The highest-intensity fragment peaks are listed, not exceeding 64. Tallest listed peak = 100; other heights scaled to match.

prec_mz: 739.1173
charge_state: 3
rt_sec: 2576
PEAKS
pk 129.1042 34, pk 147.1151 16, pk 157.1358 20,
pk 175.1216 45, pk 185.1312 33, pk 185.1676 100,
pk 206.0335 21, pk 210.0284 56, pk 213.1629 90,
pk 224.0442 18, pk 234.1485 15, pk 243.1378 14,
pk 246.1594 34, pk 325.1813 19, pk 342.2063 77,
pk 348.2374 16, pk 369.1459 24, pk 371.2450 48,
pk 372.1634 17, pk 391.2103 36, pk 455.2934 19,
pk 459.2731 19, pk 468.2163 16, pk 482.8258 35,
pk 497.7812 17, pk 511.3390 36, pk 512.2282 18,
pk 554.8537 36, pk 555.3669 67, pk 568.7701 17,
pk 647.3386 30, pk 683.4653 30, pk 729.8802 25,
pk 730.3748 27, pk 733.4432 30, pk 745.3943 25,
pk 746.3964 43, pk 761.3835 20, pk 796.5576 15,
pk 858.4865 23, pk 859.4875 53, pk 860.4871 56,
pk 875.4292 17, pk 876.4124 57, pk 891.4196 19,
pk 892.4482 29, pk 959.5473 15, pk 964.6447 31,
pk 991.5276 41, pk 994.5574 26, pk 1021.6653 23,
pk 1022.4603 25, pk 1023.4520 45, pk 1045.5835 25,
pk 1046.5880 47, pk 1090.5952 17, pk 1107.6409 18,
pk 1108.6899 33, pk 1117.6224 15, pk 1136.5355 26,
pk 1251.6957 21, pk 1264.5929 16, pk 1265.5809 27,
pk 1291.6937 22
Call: RPVIANQTGGLSGPAIKPVAIR, very likely
Elemental formula: C98H171N31O27
Cleavages seen: 8 of 21
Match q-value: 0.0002
Observed mass: 2214.330 Da
Ions assigned:
175.1216 → y1
482.8258 → y9^2
497.7812 → b10^2
511.3390 → y10^2
554.8537 → y11^2
555.3669 → y5
683.4653 → y6
733.4432 → prec-NH3^3
796.5576 → y7
964.6447 → y9
994.5574 → b10
1021.6653 → y10
1107.6409 → b11
1108.6899 → y11
1251.6957 → b13

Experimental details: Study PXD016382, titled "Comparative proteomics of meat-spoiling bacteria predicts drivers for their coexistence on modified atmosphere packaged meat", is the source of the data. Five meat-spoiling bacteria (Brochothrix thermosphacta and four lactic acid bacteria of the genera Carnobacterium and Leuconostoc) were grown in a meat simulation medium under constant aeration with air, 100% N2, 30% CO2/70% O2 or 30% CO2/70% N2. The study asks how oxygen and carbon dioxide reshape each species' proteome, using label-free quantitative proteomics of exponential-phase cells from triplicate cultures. The sample: material: bacterial cells; medium: meat simulation medium; time: exponential growth phase. Cleavage enzyme: trypsin. Instrument: Q Exactive HF-X, HCD.